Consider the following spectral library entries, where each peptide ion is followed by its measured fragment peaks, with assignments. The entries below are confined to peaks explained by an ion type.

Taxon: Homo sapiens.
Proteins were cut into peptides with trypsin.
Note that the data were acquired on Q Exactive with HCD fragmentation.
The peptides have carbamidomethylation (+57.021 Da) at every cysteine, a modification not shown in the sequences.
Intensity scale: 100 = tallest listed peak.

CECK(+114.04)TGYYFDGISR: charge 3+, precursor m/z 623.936
  102.056 = 7 immonium E
  120.081 = 41 immonium F
  131.082 = 3 int TG-CO
  133.043 = 18 a1
  136.076 = 100 immonium Y
  143.118 = 14 int GI-CO
  158.093 = 8 y1-NH3
  159.077 = 5 int TG
  171.113 = 7 int GI
  173.129 = 4 int IS-CO
  175.119 = 20 y1
  193.098 = 7 int GY-CO
  201.123 = 5 int IS
  221.093 = 5 int GY
  245.125 = 7 y2-NH3
  262.086 = 16 a2
  262.151 = 9 y2
  263.103 = 3 int FD
  272.071 = 3 b2-H2O
  283.145 = 9 int YF-CO
  290.081 = 14 b2
  311.139 = 3 int YF
  320.125 = 5 int FDG
  322.138 = 3 int TGY
  414.245 = 3 y4-H2O
  432.258 = 67 y4
  450.112 = 9 b3
  502.229 = 3 y8-NH3++
  547.285 = 44 y5
  694.354 = 50 y6
  857.417 = 26 y7
  1077.502 = 6 y9
  1178.558 = 4 y10
Chance of being right: 0.99

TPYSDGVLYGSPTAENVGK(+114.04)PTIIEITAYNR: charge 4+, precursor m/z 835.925
  102.056 = 7 immonium E
  136.076 = 100 immonium Y
  171.113 = 19 a2
  173.093 = 5 int TA
  175.119 = 19 y1
  181.098 = 21 b2-H2O
  185.165 = 7 int VL-CO
  186.124 = 13 int NV-CO
  187.145 = 7 int TI-CO
  197.129 = 9 int TI-H2O
  199.108 = 18 b2
  201.087 = 4 int AE
  213.160 = 8 int VL
  214.119 = 12 int NV
  215.139 = 16 int TI
  221.093 = 7 int YG
  243.134 = 12 int IE
  252.135 = 8 int PTA-H2O
  268.130 = 5 int SPT-H2O
  270.146 = 11 int PTA
  271.140 = 7 int NVG
  272.136 = 4 y2-NH3
  286.140 = 5 int SPT
  289.163 = 9 y2
  294.182 = 7 int PTI-H2O
  300.168 = 11 int GK(+114.04)
  312.192 = 7 int PTI
  399.189 = 6 int PTAE
  399.236 = 7 int VGK(+114.04)
  452.226 = 28 y3
  463.185 = 9 int PYSD
  513.233 = 6 int PTAEN
  523.264 = 30 y4
  554.325 = 6 int PTIIE
  612.301 = 8 int PTAENV
  619.274 = 5 int PYSDGV
  624.312 = 52 y5
  645.859 = 6 y11++
  692.325 = 7 a7
  702.310 = 6 b7-H2O
  720.322 = 13 b7
  737.397 = 34 y6
  815.396 = 8 b8-H2O
  833.407 = 21 b8
  866.441 = 33 y7
  979.528 = 21 y8
  996.471 = 6 b9
  1035.481 = 4 b10-H2O
  1092.614 = 5 y9
  1122.508 = 7 b11-H2O
  1140.527 = 6 b11
  1290.710 = 28 y11
Chance of being right: 0.99